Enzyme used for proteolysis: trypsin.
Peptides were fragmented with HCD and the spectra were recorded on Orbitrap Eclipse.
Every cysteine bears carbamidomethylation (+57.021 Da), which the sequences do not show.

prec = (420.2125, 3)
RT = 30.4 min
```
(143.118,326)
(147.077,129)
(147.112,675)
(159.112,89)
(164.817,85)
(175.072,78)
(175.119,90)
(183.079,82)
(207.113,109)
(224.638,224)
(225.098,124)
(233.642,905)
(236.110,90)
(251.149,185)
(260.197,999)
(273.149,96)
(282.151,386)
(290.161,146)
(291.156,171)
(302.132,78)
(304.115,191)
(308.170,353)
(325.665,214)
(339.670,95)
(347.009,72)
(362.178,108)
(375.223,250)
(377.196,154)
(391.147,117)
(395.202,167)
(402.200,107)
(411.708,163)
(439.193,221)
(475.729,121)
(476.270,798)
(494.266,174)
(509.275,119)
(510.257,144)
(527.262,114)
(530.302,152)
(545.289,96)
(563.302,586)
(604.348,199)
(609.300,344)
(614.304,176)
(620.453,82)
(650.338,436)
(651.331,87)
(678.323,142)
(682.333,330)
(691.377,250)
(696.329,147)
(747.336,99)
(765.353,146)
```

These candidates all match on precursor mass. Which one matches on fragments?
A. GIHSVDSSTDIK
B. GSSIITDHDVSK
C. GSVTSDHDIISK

Best fit: A
The b and y ion matches total 14 for A, 1 for B and 1 for C.

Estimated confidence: 99%
Ion assignments: 147.112 [y1] | 260.197 [y2] | 375.223 [y3] | 476.270 [y4] | 563.302 [y5] | 282.151 [y5 2+] | 650.338 [y6] | 325.665 [y6 2+] | 765.353 [y7] | 308.170 [b3] | 395.202 [b4] | 494.266 [b5] | 609.300 [b6] | 696.329 [b7] | 545.289 [y5-H2O] | 273.149 [y5-H2O 2+] | 290.161 [b3-H2O] | 377.196 [b4-H2O] | 678.323 [b7-H2O] | 143.118 [a2] | 147.077 [int SS-CO] | 175.072 [int SS] | 225.098 [int HS] | 251.149 [int IH] | 302.132 [int SVD] | 304.115 [int STD] | 391.147 [int DSST] | 439.193 [int HSVD]